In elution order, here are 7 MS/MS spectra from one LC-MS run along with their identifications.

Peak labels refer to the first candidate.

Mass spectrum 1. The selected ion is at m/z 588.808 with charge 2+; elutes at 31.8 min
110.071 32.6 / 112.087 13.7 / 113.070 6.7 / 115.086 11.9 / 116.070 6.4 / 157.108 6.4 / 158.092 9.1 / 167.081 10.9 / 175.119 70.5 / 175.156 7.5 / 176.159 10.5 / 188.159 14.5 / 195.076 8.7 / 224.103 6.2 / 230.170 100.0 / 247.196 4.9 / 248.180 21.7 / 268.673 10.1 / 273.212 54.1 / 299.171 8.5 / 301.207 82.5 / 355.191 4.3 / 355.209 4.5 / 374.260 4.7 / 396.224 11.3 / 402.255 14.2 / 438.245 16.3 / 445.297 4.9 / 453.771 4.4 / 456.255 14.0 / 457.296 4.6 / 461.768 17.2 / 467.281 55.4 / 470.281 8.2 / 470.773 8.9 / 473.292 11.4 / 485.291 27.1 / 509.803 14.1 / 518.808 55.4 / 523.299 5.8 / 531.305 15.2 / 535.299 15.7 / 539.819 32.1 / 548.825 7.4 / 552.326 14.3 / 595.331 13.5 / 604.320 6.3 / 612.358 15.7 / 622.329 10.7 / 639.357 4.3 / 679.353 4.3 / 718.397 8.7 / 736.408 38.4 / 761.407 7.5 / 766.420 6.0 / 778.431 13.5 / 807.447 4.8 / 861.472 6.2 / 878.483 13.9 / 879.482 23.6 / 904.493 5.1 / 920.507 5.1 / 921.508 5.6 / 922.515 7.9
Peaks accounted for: R-17 immonium at 112.087, y1-18 at 157.108, y1-17 at 158.092, y1 at 175.119, intact tag at 230.170, a1 at 273.212, b1 at 301.207, int PPSR at 438.245, b3-98 at 467.281, parent-98^2+ at 539.819, y5-17 at 595.331, y5 at 612.358, y7-98 at 778.431
Match: [+229.1629]-APS[+79.9663]PPSRR (confidence 90%)
Modified residues: a TMT 6/10/11-plex tag on the N-terminus and phosphorylation on S3; Calculated mass: 1175.6015 Da; Bonds covered: 3 of 7; Residues the ladder does not order: P2-S3, P4-R7

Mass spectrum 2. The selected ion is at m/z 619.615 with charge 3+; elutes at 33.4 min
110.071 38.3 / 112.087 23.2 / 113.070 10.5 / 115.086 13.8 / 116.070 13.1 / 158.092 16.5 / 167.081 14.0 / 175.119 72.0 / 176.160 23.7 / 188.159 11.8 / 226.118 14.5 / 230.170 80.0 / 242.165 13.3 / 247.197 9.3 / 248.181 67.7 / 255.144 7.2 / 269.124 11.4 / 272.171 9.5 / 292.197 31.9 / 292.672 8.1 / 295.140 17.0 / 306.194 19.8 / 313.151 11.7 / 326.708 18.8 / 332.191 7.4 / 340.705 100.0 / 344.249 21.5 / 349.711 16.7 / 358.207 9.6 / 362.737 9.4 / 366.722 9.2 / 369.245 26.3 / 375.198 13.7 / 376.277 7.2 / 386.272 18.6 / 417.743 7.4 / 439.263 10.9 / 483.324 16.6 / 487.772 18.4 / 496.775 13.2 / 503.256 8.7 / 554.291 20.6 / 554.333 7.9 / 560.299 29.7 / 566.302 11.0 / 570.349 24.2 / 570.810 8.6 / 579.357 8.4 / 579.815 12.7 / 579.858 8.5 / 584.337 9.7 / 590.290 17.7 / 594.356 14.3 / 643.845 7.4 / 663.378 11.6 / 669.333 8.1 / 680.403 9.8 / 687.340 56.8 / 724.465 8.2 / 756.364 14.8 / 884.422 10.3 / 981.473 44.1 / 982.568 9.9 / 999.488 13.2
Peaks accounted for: R-17 immonium at 112.087, y1-17 at 158.092, y1 at 175.119, int PGA at 226.118, intact tag at 230.170, b2^2+ at 242.165, int PSQ-18 at 295.140, b3^2+ at 306.194, int PSQ at 313.151, b4-98^2+ at 340.705, y3 at 375.198, b1 at 386.272, b6-98^2+ at 417.743, b2 at 483.324, y4 at 503.256, y5 at 590.290, b3-17 at 594.356, y6-18 at 669.333, b4-98 at 680.403, y6 at 687.340, y7-98 at 756.364, y9-98 at 884.422, y10-98 at 981.473
Match: [+229.1629]-RPQS[+79.9663]PGAS[+79.9663]PSQAER (confidence 99%)
Modified residues: a TMT 6/10/11-plex tag on the N-terminus, phosphorylation on S4 and phosphorylation on S8; Calculated mass: 1855.8182 Da; Bonds covered: 8 of 13; Residues the ladder does not order: S4-S8, A12-E13

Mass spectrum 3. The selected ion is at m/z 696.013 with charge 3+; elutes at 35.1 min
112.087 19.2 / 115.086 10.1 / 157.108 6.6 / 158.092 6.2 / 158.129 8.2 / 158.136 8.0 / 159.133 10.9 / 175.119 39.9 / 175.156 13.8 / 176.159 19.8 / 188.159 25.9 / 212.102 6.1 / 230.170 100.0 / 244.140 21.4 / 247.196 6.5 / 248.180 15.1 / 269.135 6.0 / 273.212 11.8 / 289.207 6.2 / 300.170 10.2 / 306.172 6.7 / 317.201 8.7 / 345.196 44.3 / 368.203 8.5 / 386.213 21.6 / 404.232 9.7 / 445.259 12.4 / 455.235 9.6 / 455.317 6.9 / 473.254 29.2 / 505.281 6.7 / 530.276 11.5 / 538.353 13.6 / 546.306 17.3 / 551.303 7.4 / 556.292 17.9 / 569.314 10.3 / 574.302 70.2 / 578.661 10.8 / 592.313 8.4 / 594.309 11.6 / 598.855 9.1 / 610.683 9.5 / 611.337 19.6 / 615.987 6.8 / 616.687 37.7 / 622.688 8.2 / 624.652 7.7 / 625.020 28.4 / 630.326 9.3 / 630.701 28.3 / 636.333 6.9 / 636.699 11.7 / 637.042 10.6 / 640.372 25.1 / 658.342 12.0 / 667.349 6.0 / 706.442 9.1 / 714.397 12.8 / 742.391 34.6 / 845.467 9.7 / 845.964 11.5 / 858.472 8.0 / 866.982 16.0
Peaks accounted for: R-17 immonium at 112.087, y1-18 at 157.108, y1-17 at 158.092, y1 at 175.119, intact tag at 230.170, y2-98 at 244.140, y5-98^2+ at 306.172, a1 at 317.201, b1 at 345.196, int PNR at 368.203, a2 at 445.259, b2 at 473.254, a3 at 546.306, b3-18 at 556.292, b3 at 574.302, b7^2+ at 598.855, y5-98 at 611.337, int PK[+229.1629]T[+79.9663] at 636.333, b8-98^2+ at 640.372, a5 at 714.397, b5 at 742.391
Match: [+229.1629]-DQTPAPK[+229.1629]T[+79.9663]PNRS[+79.9663]R (confidence 99%)
Modified residues: a TMT 6/10/11-plex tag on the N-terminus, a TMT 6/10/11-plex tag on K7, phosphorylation on T8 and phosphorylation on S12; Calculated mass: 2085.0175 Da; Bonds covered: 6 of 12; Residues the ladder does not order: P4-A5, P6-K7, T8-S12

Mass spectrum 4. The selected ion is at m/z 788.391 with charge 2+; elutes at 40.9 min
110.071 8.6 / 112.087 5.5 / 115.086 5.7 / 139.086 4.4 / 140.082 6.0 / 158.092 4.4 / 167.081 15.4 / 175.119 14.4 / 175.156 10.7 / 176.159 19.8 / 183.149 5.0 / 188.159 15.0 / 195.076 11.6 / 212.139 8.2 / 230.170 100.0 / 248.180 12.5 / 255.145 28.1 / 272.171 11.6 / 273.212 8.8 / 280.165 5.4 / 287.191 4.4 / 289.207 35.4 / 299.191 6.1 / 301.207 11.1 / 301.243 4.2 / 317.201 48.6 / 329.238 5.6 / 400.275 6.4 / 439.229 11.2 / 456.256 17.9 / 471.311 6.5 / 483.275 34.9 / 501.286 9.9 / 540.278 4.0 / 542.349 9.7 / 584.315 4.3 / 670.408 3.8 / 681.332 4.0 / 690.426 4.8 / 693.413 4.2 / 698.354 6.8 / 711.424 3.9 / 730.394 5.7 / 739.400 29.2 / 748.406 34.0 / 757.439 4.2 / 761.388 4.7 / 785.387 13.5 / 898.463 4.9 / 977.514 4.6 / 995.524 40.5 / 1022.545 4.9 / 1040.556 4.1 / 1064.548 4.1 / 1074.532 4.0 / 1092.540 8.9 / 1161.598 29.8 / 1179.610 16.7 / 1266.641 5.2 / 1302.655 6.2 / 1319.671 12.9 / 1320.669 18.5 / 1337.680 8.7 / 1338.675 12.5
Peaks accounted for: R-17 immonium at 112.087, y1-17 at 158.092, y1 at 175.119, intact tag at 230.170, y2-17 at 255.145, y2 at 272.171, a1 at 289.207, b1 at 317.201, y4-17 at 439.229, y4 at 456.256, b3-98 at 483.275, int PISNQ at 540.278, y5 at 584.315, y6-17 at 681.332, b5-98 at 693.413, y6 at 698.354, parent-98^2+ at 739.400, y7 at 785.387, y9-18 at 977.514, y9 at 995.524, b8-98 at 1022.545, y10-98 at 1064.548, y11-98 at 1161.598
Match: [+229.1629]-SPS[+79.9663]PISNQPSPR (confidence 95%)
Modified residues: a TMT 6/10/11-plex tag on the N-terminus and phosphorylation on S3; Calculated mass: 1574.7657 Da; Bonds covered: 8 of 11; Residues the ladder does not order: P2-S3, P4-I5, P9-S10

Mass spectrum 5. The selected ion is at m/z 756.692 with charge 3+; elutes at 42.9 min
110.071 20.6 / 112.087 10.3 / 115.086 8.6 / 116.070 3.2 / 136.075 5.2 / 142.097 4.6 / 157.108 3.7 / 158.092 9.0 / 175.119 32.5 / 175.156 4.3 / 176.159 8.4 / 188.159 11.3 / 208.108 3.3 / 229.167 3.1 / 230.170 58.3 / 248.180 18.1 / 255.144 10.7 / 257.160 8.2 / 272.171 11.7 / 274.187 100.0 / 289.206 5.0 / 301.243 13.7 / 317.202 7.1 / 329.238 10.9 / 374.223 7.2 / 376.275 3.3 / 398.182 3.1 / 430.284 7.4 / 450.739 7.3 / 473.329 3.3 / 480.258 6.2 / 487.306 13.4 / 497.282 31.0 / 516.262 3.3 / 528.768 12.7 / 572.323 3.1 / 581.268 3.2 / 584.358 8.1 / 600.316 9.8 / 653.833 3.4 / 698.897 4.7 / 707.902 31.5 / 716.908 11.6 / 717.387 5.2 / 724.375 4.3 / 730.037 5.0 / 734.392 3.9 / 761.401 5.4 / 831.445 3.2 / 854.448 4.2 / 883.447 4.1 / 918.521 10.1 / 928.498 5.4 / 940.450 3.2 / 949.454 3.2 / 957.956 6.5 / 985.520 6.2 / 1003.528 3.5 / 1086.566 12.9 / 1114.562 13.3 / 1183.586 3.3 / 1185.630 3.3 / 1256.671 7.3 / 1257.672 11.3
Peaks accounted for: H immonium at 110.071, R-17 immonium at 112.087, Y immonium at 136.075, y1-18 at 157.108, y1-17 at 158.092, y1 at 175.119, intact tag at 230.170, y2-17 at 257.160, y2 at 274.187, a1 at 289.206, b1 at 317.202, b2 at 374.223, int PYH at 398.182, b7^2+ at 450.739, b9-98^2+ at 528.768, a4 at 572.323, b4 at 600.316, y6 at 717.387, y7 at 854.448, b7-17 at 883.447, y9 at 1114.562, y10-98 at 1183.586
Match: [+229.1629]-SGPESGRSS[+79.9663]PYHSQLDVR (confidence 90%); [+229.1629]-SGPESGRS[+79.9663]SPYHSQLDVR (confidence 5%)
Modified residues: a TMT 6/10/11-plex tag on the N-terminus and phosphorylation on S9; Calculated mass: 2267.0535 Da; Bonds covered: 9 of 17; Residues the ladder does not order: P3-E4, S5-R7, S8-S9, P10-Y11, S13-D16

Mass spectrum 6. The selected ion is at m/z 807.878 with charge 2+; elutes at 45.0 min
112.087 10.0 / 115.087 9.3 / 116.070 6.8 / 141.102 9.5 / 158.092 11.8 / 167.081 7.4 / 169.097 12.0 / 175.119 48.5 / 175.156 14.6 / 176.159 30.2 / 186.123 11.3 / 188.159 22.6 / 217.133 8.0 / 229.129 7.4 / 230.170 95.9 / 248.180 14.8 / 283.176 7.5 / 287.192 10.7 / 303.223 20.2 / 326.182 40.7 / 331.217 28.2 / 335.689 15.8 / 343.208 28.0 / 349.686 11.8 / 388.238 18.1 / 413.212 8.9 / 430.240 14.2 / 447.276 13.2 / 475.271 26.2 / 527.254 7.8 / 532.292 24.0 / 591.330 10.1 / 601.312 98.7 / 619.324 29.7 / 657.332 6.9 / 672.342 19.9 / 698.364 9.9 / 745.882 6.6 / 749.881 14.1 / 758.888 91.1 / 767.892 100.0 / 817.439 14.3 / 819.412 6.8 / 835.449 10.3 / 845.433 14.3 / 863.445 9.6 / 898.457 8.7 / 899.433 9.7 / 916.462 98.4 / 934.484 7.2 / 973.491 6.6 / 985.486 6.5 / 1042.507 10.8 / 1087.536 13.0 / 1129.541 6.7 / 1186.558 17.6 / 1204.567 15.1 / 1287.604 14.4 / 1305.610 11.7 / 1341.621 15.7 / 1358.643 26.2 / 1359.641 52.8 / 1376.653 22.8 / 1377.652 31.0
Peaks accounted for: R-17 immonium at 112.087, int PA-28 at 141.102, y1-17 at 158.092, int PA at 169.097, y1 at 175.119, y2-17 at 229.129, intact tag at 230.170, a1 at 303.223, y3-17 at 326.182, b1 at 331.217, y3 at 343.208, b2 at 388.238, y4-17 at 413.212, y4 at 430.240, a3 at 447.276, b3 at 475.271, y5-17 at 527.254, b4 at 532.292, y7 at 672.342, b6-98 at 698.364, parent-98^2+ at 758.888, y8 at 819.412, b7-98 at 845.433, y9-18 at 898.457, y9-17 at 899.433, y9 at 916.462, b9-98 at 973.491, y10-98 at 985.486, y11-98 at 1042.507, b10-98 at 1087.536, y12-98 at 1129.541, y13-98 at 1186.558
Match: [+229.1629]-TGSGS[+79.9663]PFAGNSPAR (confidence 99%)
Modified residues: a TMT 6/10/11-plex tag on the N-terminus and phosphorylation on S5; Calculated mass: 1613.7402 Da; Bonds covered: 10 of 13; Residues the ladder does not order: A8-N10, P12-A13

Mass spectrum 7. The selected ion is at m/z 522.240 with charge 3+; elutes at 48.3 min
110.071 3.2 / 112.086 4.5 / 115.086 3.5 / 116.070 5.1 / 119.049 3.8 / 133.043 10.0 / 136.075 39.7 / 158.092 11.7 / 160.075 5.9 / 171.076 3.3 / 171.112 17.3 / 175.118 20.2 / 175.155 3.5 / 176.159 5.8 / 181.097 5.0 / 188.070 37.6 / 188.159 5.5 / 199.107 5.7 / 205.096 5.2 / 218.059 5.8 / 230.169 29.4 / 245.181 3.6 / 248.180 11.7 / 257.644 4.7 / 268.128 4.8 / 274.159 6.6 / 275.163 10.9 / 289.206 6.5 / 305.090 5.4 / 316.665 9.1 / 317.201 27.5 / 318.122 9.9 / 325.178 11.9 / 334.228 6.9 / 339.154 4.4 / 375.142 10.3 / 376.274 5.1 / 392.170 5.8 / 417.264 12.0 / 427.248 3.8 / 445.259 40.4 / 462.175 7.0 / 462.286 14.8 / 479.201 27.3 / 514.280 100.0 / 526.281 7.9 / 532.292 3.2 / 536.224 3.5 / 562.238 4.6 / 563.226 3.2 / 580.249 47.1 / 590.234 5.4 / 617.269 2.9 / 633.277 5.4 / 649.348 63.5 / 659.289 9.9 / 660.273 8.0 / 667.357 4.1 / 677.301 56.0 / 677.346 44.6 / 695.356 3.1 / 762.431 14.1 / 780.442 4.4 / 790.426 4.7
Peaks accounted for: R-17 immonium at 112.086, C(cam) immonium at 133.043, Y immonium at 136.075, y1-17 at 158.092, int PT-28 at 171.112, y1 at 175.118, int PT-18 at 181.097, int PT at 199.107, int GC[+57.0215] at 218.059, intact tag at 230.169, a1 at 289.206, int SGC[+57.0215] at 305.090, b1 at 317.201, y2-17 at 318.122, y6^2+ at 339.154, y3-17 at 375.142, y3 at 392.170, a2 at 417.264, b2-18 at 427.248, b2 at 445.259, y4-17 at 462.175, y4 at 479.201, b3-98 at 514.280, y5-18 at 562.238, y5-17 at 563.226, y5 at 580.249, y6-18 at 659.289, y6-17 at 660.273, y6 at 677.301, b4-98 at 677.346, b5-98 at 790.426
Match: [+229.1629]-SQS[+79.9663]YIPTSGC[+57.0215]R (confidence 99%)
Modified residues: a TMT 6/10/11-plex tag on the N-terminus, phosphorylation on S3 and carbamidomethylation on C10; Calculated mass: 1563.6955 Da; Bonds covered: 7 of 10; Residues the ladder does not order: S3-I5, G9-C10

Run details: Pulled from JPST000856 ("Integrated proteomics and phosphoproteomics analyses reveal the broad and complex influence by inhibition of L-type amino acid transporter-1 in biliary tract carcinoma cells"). The specimen is from Homo sapiens. Conditions of this sample: strain: KKU-213; material: biliary tract cancer cells; extract: IMAC phosphopeptide enrichment. The peptides result from digestion with trypsin. Spectra from Q Exactive.